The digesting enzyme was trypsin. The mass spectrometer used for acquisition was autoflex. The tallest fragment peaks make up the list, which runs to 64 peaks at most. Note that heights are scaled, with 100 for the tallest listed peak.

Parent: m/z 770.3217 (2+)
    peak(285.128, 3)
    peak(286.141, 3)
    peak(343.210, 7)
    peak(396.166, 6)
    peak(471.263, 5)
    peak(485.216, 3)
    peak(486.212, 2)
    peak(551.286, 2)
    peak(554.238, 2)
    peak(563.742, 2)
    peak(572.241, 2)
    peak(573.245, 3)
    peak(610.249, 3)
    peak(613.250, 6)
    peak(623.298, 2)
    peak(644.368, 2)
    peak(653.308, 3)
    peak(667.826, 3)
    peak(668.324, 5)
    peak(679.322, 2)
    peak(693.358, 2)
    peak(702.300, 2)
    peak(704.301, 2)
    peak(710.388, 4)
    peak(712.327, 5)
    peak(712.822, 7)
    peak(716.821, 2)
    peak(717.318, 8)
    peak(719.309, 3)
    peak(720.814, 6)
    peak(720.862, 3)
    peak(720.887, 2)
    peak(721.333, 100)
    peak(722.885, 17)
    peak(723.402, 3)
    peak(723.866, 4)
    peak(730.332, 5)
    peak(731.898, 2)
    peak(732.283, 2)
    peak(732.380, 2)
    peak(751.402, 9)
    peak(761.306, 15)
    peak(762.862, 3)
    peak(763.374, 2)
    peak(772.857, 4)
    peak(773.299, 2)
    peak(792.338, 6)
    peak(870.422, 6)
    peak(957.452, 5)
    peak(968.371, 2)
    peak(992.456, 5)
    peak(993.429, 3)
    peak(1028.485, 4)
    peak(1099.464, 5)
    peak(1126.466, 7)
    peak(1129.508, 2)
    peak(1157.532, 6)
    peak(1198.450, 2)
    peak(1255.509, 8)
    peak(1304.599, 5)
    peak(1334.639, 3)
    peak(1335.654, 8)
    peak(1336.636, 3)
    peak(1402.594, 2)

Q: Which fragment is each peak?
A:
* 343.210 = y3 +PAR
* 623.298 = y5 +LS[Phospho]
* 1126.466 = y10
* 563.742 = y10 2+
* 1255.509 = y11 +E
* 1402.594 = y12 +F
* 485.216 = b4
* 572.241 = b5 +S
* 732.283 = b6 +C[Carbamidomethyl]
* 710.388 = y7-H3PO4
* 870.422 = y8-H3PO4
* 957.452 = y9-H3PO4
* 1028.485 = y10-H3PO4
* 1157.532 = y11-H3PO4
* 1304.599 = y12-H3PO4
* 396.166 = b3-H2O
* 554.238 = b5-H2O
* 1099.464 = b10-H3PO4
* 721.333 = precursor-H3PO4 2+
* 761.306 = precursor-H2O 2+

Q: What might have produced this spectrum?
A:
#1 HFEASC[Carbamidomethyl]GQLS[Phospho]PAR (confidence 0.99)

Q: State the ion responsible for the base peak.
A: The annotation at m/z 721.333 is precursor-H3PO4 2+, which stands for the whole peptide after loss of phosphoric acid.

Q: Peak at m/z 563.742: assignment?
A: m/z 563.742 is labelled y10 2+, which refers to the last 10 residues (ASCGQLSPAR), charge 2+.